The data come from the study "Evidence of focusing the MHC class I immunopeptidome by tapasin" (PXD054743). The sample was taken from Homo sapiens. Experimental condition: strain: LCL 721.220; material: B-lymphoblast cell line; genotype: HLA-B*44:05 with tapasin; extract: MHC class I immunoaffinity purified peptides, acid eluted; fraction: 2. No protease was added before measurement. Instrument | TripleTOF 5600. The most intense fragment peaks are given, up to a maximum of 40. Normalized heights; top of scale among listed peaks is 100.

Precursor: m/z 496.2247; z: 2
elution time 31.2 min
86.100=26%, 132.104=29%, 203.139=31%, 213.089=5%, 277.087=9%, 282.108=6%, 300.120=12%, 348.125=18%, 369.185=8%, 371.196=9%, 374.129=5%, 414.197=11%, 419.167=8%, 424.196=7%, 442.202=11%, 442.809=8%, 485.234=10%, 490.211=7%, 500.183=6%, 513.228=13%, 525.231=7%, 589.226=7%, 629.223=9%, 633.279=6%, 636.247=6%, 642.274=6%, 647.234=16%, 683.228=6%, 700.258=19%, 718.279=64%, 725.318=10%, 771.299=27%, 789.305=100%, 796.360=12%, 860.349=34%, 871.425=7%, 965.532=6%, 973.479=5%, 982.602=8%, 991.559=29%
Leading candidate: AEM[Oxidation]PDSAAAL
Certainty: high
Modified residues: oxidation on M3; Chemical formula: C40H66N10O17S; Monoisotopic mass: 990.4328 Da; Bond coverage: 5 of 9
Annotated peaks: 132.104 y1, 203.139 y2, 213.089 int. PD, 277.087 int. EM[Oxidation], 282.108 int. PDS-H2O, 300.120 int. PDS, 348.125 b3, 629.223 b6-H2O, 647.234 b6, 700.258 b7-H2O, 718.279 b7, 725.318 b8-CH4SO, 771.299 b8-H2O, 789.305 b8, 860.349 b9